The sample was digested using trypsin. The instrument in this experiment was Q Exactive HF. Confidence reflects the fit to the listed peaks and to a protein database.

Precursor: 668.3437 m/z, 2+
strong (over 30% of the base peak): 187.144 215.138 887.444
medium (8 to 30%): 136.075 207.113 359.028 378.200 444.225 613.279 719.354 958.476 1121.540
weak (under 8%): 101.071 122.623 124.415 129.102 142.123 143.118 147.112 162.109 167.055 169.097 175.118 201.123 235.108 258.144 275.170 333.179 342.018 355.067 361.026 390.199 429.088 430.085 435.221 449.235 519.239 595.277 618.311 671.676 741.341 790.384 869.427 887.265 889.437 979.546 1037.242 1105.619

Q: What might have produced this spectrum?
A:
#1 TIYAPATVEDQK - 0.99

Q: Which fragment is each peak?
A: immonium Q = 101.071; y1-H2O = 129.102; immonium Y = 136.075; y1 = 147.112; int(AP) = 169.097; a2 = 187.144; int(TV) = 201.123; int(YA-CO) = 207.113; b2 = 215.138; int(YA) = 235.108; y2-NH3 = 258.144; y2 = 275.170; b3 = 378.200; y3 = 390.199; y8-H2O^2+ = 435.221; y8^2+ = 444.225; b4 = 449.235; y4 = 519.239; int(PATVED) = 613.279; y5 = 618.311; y6 = 719.354; y7 = 790.384; y8-H2O = 869.427; y8 = 887.444; y9 = 958.476; y10 = 1121.540

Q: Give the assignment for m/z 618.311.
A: At m/z 618.311 the ion is y5, which denotes the last 5 residues (VEDQK), charge 1+.

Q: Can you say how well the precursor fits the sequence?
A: Error in ppm: +0.8 (calculated m/z 668.3432).

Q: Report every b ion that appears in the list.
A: b2, b3 and b4.

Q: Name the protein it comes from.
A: Membrane associate hydrolase (BATR1942_10975, A0ABM5LZ84), residues 59 to 70.